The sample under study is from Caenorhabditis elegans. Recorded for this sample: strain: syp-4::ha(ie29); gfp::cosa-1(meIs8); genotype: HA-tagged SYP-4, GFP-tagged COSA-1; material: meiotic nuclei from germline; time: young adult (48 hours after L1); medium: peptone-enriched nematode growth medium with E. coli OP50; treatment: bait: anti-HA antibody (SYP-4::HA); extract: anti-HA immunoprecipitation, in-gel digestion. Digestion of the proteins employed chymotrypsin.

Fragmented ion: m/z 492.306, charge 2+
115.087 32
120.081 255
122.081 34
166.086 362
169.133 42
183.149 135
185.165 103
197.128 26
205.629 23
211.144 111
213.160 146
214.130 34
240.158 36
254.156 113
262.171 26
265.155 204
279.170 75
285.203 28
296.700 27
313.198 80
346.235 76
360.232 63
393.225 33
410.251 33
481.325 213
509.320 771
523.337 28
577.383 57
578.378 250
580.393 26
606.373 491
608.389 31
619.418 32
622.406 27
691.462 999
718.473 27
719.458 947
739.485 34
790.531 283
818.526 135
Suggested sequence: GRVPVPIVF - very strong, 99%
Calculated monoisotopic mass: 982.5964 Da | Intensity explained: 89% | Bond coverage: 7 of 8 | Protein: Pyruvate dehydrogenase E1 component subunit beta, mitochondrial (pdhb-1, O44451) | Location: 128-136 | Termini: one end was not made by the enzyme | Order not fixed by the main ion series: G1-R2
Fragment annotation: y1 = 166.086 | y2 = 265.155 | b2 = 214.130 | b3 = 313.198 | b4 = 410.251 | b4++ = 205.629 | b5 = 509.320 | b6 = 606.373 | b7 = 719.458 | b7++ = 360.232 | b8 = 818.526 | b4-NH3 = 393.225 | a3 = 285.203 | a5 = 481.325 | a6 = 578.378 | a7 = 691.462 | a8 = 790.531 | int. VP-CO = 169.133 | int. PI-CO = 183.149 | int. IV-CO = 185.165 | int. VP = 197.128 | int. PI = 211.144 | int. IV = 213.160 | imm. F = 120.081